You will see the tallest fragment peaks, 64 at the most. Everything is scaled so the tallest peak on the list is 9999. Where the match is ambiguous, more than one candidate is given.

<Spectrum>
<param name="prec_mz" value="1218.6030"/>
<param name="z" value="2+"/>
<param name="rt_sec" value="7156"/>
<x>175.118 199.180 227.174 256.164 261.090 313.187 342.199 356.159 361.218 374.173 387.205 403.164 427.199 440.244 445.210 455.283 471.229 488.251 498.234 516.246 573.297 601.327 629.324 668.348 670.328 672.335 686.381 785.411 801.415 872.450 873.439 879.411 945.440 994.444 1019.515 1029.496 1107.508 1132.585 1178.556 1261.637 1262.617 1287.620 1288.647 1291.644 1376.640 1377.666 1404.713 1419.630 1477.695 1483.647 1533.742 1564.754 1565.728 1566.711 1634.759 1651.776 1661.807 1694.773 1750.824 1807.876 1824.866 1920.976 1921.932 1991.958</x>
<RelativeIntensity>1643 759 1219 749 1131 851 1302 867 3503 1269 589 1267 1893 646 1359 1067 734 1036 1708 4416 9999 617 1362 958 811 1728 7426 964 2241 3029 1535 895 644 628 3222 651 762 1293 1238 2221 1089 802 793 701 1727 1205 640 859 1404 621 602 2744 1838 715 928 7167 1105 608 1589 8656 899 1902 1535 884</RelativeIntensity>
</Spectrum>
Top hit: EMLAAIGVSSTDELFADIPDSVR [high]
Elemental formula: C105H170N26O38S
Error: +1.0 ppm
Matched intensity: 69%
Bonds covered: 17 of 22
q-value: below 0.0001
Observed mass: 2435.191 Da
Order not shown by the fragments: E1-M2, G7-V8, T11-D12, P19-D20, S21-V22
Annotation:
- y5, 573.297
- y17, 1807.876
- y6, 686.381
- y15, 1651.776
- b5, 516.246
- y3, 361.218
- y9, 1019.515
- b9, 872.450
- b15, 1564.754
- y7, 801.415
- y11, 1261.637
- b4-H2O, 427.199
- b5-H2O, 498.234
- y1, 175.118
- b17, 1750.824
- y13, 1477.695
- b6, 629.324
- b4, 445.210
- y10, 1132.585
- b3, 374.173
- b2, 261.090
- a5, 488.251
- b8, 785.411
- b7-H2O, 668.348
- y15-NH3, 1634.759
- y19, 1991.958
- b3-H2O, 356.159
- int. AAIG, 313.187
- int. LAA, 256.164
- int. MLAA, 387.205

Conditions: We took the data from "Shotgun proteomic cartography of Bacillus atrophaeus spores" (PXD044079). The sample comes from Bacillus atrophaeus ATCC 9372. Conditions of this sample: strain: ATCC 9372; material: spores; extract: SDS-PAGE single band, trypsin digest. The peptides result from digestion with trypsin. The experiment used Q Exactive HF as its mass spectrometer.